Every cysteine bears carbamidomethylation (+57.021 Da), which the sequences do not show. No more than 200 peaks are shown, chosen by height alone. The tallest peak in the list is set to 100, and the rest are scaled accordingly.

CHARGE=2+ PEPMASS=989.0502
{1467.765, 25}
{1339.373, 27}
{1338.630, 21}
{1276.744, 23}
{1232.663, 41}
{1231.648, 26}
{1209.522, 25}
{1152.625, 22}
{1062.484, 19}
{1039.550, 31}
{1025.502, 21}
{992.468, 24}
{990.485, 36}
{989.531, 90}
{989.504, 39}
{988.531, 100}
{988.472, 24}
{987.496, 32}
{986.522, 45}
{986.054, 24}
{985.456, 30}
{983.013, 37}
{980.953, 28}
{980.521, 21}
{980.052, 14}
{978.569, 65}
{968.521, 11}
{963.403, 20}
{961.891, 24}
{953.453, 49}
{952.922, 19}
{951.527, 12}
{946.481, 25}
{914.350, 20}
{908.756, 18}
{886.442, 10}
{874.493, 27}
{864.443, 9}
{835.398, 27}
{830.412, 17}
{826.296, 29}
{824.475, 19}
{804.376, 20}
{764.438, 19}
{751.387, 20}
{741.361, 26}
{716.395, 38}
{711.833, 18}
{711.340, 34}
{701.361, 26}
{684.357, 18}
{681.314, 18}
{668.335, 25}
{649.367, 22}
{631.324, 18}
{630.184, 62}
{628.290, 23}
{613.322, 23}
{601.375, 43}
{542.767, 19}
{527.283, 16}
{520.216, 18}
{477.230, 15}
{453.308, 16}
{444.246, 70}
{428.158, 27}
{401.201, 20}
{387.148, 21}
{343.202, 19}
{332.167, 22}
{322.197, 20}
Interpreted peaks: 601.375 -> y5, 764.438 -> y6 +Y, 978.569 -> y8 +TL, 1276.744 -> y11 +GQI, 701.361 -> b8, 886.442 -> b10 +GQ, 980.052 -> prec-H2O++
Peptide call: MVLGGSGVGQITLYPILMK
Chance of being right: 90%
Elemental formula: C90H153N21O24S2
Bond coverage: 5 of 18

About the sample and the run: Species: Arabidopsis thaliana. Digestion enzyme: trypsin. Spectrometer: maXis.